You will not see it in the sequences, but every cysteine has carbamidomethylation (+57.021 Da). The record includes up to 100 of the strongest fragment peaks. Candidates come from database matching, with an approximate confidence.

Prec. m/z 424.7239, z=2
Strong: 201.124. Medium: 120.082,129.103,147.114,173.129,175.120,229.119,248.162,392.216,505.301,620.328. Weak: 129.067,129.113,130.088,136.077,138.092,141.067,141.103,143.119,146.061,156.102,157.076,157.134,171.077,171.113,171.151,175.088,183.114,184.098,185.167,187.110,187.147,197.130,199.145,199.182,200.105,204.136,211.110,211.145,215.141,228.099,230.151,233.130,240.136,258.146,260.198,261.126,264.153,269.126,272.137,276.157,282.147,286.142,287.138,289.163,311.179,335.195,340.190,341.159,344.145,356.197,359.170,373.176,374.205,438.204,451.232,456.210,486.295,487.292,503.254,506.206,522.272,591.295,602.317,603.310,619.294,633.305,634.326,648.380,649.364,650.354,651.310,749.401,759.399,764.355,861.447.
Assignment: DLDLGSTK
Est. probability: 0.99
Theoretical neutral mass: 847.4287 Da
Precursor mass error: +5.3 ppm
Ion assignments: y1-H2O 129.10 | y1-NH3 130.09 | internal-LG-CO 143.12 | y1 147.11 | internal-LG 171.11 | a2 201.12 | b2-H2O 211.11 | b2 229.12 | y2-H2O 230.15 | internal-LGS-H2O 240.14 | y2 248.16 | internal-LGS 258.15 | internal-DLG 286.14 | y3 335.20 | b3 344.15 | internal-DLGS 373.18 | y4-H2O 374.21 | y4 392.22 | y5-H2O 487.29 | y5 505.30 | y6-H2O 602.32 | y6 620.33

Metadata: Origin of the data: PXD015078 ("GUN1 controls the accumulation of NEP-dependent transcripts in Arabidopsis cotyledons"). The sample comes from Arabidopsis thaliana. Experimental condition: strain: Col-0; genotype: wild type; material: seedlings (cotyledons); treatment: lincomycin; time: 6 days after sowing; extract: soluble protein fraction. The proteins were cleaved with trypsin. Instrument: Q Exactive.